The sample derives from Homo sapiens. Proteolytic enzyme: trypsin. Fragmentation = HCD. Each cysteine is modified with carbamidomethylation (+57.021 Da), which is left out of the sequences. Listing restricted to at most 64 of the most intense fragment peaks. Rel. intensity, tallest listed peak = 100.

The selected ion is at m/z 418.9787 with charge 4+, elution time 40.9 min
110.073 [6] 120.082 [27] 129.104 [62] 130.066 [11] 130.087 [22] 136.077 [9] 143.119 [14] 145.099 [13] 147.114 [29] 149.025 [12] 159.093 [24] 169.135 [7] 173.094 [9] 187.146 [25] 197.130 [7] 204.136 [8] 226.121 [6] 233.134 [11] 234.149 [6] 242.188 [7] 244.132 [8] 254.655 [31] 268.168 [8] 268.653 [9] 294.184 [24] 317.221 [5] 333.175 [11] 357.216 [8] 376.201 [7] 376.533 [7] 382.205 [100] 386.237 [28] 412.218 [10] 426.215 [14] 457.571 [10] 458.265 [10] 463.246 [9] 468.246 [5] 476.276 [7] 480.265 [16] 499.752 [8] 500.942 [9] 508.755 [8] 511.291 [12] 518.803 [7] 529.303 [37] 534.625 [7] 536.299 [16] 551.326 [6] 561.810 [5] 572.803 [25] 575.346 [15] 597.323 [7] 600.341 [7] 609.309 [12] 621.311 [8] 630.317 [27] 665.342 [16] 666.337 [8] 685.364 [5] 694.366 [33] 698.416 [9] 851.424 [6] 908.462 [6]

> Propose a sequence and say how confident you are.
ATIKDIREHEWFK (0.99)

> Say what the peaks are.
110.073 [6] [imm H] 120.082 [27] [imm F] 129.104 [62] [y(1)-H2O] 130.066 [11] [unknown] 130.087 [22] [y(1)-NH3] 136.077 [9] [unknown] 143.119 [14] [unknown] 145.099 [13] [a(2)] 147.114 [29] [y(1)] 149.025 [12] [unknown] 159.093 [24] [imm W] 169.135 [7] [unknown] 173.094 [9] [b(2)] 187.146 [25] [unknown] 197.130 [7] [unknown] 204.136 [8] [unknown] 226.121 [6] [unknown] 233.134 [11] [unknown] 234.149 [6] [unknown] 242.188 [7] [int. IK] 244.132 [8] [int. KD] 254.655 [31] [unknown] 268.168 [8] [b(3)-H2O] 268.653 [9] [unknown] 294.184 [24] [y(2)] 317.221 [5] [unknown] 333.175 [11] [unknown] 357.216 [8] [int. IKD] 376.201 [7] [unknown] 376.533 [7] [unknown] 382.205 [100] [y(8)+++] 386.237 [28] [unknown] 412.218 [10] [unknown] 426.215 [14] [unknown] 457.571 [10] [unknown] 458.265 [10] [int. TIKD] 463.246 [9] [y(10)+++] 468.246 [5] [unknown] 476.276 [7] [unknown] 480.265 [16] [y(3)] 499.752 [8] [unknown] 500.942 [9] [y(11)+++] 508.755 [8] [unknown] 511.291 [12] [b(5)-H2O] 518.803 [7] [unknown] 529.303 [37] [b(5)] 534.625 [7] [y(12)+++] 536.299 [16] [int. IREH] 551.326 [6] [unknown] 561.810 [5] [unknown] 572.803 [25] [y(8)++] 575.346 [15] [unknown] 597.323 [7] [b(10)++] 600.341 [7] [unknown] 609.309 [12] [y(4)] 621.311 [8] [y(9)-H2O++] 630.317 [27] [y(9)++] 665.342 [16] [unknown] 666.337 [8] [unknown] 685.364 [5] [y(10)-H2O++] 694.366 [33] [y(10)++] 698.416 [9] [unknown] 851.424 [6] [unknown] 908.462 [6] [unknown]

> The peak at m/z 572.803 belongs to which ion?
That peak, m/z 572.803, is y(8)++: the last 8 residues (IREHEWFK), charge 2+.

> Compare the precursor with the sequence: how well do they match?
A theoretical m/z of 418.9756 puts the error at +7.4 ppm.

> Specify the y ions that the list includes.
y1, y2, y3, y4, y8, y9, y10, y11 and y12.

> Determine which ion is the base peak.
m/z 382.205 is assigned as y(8)+++, that is, the last 8 residues (IREHEWFK), charge 3+.